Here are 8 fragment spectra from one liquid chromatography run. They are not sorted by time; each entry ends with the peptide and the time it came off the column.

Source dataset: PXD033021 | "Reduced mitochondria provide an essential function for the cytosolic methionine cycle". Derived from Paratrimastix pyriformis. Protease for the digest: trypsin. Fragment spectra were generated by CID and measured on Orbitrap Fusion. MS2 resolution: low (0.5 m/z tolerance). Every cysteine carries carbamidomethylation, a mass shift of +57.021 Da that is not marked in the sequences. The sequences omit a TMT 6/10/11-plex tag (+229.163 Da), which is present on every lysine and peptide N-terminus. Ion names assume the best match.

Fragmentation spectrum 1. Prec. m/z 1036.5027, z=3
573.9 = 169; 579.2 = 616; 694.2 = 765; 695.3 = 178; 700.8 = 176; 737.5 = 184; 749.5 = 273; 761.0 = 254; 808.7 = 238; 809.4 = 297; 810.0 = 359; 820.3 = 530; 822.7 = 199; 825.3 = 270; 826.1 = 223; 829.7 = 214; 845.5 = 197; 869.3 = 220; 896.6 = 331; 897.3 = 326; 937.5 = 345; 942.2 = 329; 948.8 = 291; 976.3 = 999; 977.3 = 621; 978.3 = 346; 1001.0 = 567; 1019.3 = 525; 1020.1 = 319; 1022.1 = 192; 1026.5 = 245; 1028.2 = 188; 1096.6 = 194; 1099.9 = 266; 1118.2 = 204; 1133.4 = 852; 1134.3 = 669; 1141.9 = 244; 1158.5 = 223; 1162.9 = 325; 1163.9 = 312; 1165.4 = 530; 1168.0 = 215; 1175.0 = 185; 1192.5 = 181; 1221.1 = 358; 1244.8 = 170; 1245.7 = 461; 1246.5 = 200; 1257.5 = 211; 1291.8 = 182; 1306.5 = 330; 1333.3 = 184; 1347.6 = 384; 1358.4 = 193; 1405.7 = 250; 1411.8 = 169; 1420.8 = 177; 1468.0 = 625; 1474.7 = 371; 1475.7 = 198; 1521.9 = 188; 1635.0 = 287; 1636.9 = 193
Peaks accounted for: 579.2 y4, 694.2 y5, 695.3 y5 M+1, 737.5 y12^2, 820.3 b5, 825.3 y6, 896.6 y7, 976.3 b16^2 or b7, 1141.9 b19^2, 1291.8 b10
Peptide matches:
* IQDYAGVSVEETITQSCTAMDYQLR: 0.99
RT (min): 141.0

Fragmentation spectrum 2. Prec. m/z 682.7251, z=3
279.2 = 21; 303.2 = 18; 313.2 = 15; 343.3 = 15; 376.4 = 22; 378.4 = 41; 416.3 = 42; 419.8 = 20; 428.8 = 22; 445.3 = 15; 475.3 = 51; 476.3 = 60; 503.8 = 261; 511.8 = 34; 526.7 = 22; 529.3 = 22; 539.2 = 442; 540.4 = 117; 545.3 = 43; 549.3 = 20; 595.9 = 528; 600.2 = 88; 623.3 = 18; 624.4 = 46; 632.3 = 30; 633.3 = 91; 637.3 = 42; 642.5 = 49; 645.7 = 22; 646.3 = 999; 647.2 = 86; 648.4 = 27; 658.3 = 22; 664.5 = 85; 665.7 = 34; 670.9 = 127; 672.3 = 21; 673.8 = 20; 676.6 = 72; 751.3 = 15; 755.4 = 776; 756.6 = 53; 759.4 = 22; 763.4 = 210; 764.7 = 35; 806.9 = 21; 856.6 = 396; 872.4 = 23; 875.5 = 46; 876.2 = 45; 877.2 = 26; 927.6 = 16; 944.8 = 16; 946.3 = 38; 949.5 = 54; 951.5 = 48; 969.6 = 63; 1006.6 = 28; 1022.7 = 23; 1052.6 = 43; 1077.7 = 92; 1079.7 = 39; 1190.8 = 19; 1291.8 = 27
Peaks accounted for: 303.2 y2, 378.4 y6^2, 416.3 y3, 428.8 y7^2, 503.8 b7^2, 539.2 b8^2, 545.3 y4, 549.3 y10^2, 595.9 b9^2, 633.3 y11-H2O^2, 637.3 b10-H2O^2, 642.5 y11^2, 646.3 b10^2, 658.3 y5, 664.5 b4, 755.4 y6, 756.6 y6 M+1, 763.4 b5, 856.6 y7, 949.5 b6, 951.5 y8-H2O, 969.6 y8, 1006.6 b7, 1077.7 b8, 1291.8 b10
Peptide matches:
* YSALVWGALTPIEIQR: 0.99
RT (min): 152.1

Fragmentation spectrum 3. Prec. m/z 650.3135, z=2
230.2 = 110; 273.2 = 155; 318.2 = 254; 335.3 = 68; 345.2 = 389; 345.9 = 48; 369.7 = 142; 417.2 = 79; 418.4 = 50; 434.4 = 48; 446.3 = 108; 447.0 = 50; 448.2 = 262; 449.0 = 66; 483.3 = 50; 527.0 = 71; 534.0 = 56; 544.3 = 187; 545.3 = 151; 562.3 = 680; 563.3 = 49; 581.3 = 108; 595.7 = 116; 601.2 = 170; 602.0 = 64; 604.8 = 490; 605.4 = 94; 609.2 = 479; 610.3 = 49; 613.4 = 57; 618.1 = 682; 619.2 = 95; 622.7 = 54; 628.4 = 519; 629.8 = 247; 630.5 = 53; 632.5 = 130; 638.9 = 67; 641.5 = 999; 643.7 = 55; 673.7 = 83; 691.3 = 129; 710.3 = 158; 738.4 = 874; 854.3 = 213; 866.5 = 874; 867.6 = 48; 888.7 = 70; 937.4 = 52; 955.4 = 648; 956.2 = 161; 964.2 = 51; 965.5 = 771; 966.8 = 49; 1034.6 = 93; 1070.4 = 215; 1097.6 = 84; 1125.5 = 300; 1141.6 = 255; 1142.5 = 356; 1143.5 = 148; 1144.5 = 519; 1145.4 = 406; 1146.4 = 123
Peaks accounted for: 335.3 y2, 345.2 b1, 417.2 y3-NH3, 434.4 y3, 446.3 b2, 544.3 y4-H2O, 562.3 y4, 563.3 y4 M+1, 581.3 a3, 609.2 b3, 610.3 b3 M+1, 641.5 p-H2O^2, 691.3 y5, 710.3 a4, 738.4 b4, 854.3 y6, 866.5 b5, 867.6 b5 M+1, 937.4 y7-H2O, 955.4 y7, 956.2 y7 M+1, 965.5 b6, 1125.5 b7
Peptide matches:
* DTYEQVCR: 0.99
RT (min): 49.8

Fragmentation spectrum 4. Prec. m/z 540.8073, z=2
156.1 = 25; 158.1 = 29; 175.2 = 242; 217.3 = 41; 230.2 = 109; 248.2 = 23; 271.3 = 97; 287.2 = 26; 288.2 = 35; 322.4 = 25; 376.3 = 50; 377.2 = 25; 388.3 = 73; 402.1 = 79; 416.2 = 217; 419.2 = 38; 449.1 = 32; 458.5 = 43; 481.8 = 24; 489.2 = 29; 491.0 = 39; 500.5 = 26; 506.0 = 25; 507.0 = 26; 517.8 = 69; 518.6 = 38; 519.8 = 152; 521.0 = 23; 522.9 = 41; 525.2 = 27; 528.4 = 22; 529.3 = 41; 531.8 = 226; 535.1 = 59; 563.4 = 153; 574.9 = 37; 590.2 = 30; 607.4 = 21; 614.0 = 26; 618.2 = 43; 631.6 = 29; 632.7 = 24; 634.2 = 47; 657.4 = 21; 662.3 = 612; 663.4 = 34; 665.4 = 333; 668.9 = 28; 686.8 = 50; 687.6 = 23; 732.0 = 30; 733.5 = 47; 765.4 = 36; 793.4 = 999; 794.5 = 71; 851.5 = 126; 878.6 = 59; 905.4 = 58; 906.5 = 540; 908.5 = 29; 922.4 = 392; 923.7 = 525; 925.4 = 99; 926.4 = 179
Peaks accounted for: 158.1 y1-NH3, 175.2 y1, 271.3 y2-NH3, 287.2 b1, 288.2 y2, 388.3 a2, 416.2 b2, 531.8 p-H2O^2, 563.4 b3, 662.3 b4, 663.4 b4 M+1, 665.4 y5, 765.4 a5, 793.4 b5, 906.5 b6
Peptide matches:
* GEFVMIR: 0.99
RT (min): 89.4

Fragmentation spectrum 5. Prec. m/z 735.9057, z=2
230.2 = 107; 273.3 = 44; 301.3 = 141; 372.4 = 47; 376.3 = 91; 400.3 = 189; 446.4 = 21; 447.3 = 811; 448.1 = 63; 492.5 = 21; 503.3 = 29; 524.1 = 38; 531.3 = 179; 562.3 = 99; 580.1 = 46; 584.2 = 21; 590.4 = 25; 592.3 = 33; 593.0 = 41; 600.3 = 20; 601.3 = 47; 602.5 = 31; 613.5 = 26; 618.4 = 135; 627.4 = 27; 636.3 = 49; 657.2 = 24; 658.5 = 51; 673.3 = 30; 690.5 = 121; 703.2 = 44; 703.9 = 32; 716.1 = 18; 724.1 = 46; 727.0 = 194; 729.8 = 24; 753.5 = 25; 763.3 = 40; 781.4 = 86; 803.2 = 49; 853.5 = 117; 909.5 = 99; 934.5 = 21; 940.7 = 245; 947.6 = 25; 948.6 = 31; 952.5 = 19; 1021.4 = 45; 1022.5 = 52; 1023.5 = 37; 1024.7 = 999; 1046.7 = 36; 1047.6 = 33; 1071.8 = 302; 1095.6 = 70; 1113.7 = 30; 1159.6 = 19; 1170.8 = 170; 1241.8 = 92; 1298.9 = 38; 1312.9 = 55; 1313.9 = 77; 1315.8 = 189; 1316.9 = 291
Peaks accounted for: 273.3 a1, 301.3 b1, 372.4 a2, 376.3 y1, 400.3 b2, 447.3 y2, 448.1 y2 M+1, 503.3 a3, 531.3 b3, 562.3 y3, 590.4 a4, 600.3 b4-H2O, 618.4 b4, 690.5 y4, 727.0 p-H2O^2, 753.5 a5, 763.3 b5-H2O, 781.4 b5, 853.5 y5, 909.5 b6, 940.7 y6, 1024.7 b7, 1071.8 y7, 1095.6 b8, 1170.8 y8
Peptide matches:
* AVMSYQDAK: 0.99
RT (min): 74.1

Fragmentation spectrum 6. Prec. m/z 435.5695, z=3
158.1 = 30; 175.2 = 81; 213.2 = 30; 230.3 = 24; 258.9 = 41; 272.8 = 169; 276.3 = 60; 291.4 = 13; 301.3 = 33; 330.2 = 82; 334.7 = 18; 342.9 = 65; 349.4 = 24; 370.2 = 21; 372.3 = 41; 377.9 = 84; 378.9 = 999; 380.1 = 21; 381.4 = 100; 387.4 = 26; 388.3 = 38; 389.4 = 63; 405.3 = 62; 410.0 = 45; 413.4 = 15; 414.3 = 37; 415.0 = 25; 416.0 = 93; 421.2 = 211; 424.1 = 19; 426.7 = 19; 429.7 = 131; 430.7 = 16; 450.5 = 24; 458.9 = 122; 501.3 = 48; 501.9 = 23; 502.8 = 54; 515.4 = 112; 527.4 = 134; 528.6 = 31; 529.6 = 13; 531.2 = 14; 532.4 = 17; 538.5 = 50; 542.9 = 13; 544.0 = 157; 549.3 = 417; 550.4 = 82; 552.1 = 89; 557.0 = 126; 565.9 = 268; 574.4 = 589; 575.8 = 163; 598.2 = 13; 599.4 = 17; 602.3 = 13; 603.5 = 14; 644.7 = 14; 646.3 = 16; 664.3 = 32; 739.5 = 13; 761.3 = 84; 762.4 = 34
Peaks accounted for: 158.1 y1-NH3, 175.2 y1, 272.8 b3^2, 276.3 y2, 301.3 b1, 378.9 b5^2, 381.4 y6^2, 388.3 b2, 389.4 y3, 429.7 p-H2O^3, 458.9 b6^2, 502.8 y8^2, 515.4 b7^2, 527.4 b3-NH3, 528.6 b3-NH3 M+1, 549.3 y4, 550.4 y4 M+1, 557.0 b8-H2O^2, 565.9 b8^2, 664.3 y5, 761.3 y6, 762.4 y6 M+1
Peptide matches:
* ASRPDCITR: 0.99
RT (min): 35.7

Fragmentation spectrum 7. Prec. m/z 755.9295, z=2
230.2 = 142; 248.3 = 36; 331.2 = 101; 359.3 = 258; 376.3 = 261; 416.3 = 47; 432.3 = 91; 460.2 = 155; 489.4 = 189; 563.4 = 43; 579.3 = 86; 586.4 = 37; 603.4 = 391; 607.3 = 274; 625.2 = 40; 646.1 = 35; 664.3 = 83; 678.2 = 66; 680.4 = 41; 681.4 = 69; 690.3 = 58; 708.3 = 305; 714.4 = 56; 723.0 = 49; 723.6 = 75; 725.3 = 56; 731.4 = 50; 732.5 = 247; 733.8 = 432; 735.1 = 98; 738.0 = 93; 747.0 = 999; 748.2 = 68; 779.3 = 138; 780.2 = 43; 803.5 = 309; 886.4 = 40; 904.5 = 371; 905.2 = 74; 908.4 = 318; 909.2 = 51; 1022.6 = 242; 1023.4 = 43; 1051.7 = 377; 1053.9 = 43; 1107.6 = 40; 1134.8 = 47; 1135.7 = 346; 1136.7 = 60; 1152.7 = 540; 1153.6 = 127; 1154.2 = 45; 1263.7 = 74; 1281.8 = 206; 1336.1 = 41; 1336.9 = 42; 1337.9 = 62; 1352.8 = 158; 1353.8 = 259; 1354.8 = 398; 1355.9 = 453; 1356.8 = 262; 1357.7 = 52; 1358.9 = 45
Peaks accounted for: 331.2 a1, 359.3 b1, 376.3 y1, 432.3 a2, 460.2 b2, 489.4 y2, 579.3 a3, 586.4 y3-NH3, 603.4 y3, 607.3 b3, 680.4 a4, 690.3 b4-H2O, 708.3 b4, 714.4 y4-H2O, 732.5 y4, 747.0 p-H2O^2, 779.3 b5, 780.2 b5 M+1, 803.5 y5, 886.4 y6-H2O, 904.5 y6, 908.4 b6, 1022.6 b7, 1051.7 y7, 1107.6 a8, 1134.8 y8-H2O, 1135.7 b8, 1136.7 b8 M+1, 1152.7 y8, 1153.6 y8 M+1
Peptide matches:
* ETFTAENLK: 0.99
RT (min): 86.4

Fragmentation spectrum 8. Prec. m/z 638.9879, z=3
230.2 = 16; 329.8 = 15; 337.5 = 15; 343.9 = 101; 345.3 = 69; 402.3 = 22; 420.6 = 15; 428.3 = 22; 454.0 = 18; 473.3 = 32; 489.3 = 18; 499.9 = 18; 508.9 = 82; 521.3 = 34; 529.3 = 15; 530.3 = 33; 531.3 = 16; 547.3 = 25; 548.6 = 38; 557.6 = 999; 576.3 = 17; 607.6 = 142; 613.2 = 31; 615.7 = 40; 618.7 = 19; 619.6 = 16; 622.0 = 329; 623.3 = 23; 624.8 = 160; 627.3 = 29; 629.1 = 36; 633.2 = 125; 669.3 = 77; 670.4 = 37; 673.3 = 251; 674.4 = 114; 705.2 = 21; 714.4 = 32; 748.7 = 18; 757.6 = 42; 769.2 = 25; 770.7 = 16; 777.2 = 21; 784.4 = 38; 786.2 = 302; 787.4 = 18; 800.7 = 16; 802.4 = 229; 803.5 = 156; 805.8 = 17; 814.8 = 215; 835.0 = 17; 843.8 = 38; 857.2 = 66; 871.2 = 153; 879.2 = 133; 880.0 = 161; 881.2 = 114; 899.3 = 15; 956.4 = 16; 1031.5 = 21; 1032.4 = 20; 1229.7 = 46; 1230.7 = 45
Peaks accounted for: 343.9 b5^2, 473.3 b3, 530.3 b4, 531.3 b4 M+1, 557.6 b10^2, 622.0 b11^2, 633.2 p-H2O^3, 669.3 b5-NH3, 673.3 y7, 674.4 y7 M+1, 784.4 y8-H2O, 786.2 y17^2 or b15^2, 802.4 y8, 814.8 b16^2, 871.2 b17^2, 1031.5 y11, 1229.7 y13
Peptide matches:
* DGAGRPTGGDEPSSGGLR: 0.99
RT (min): 42.5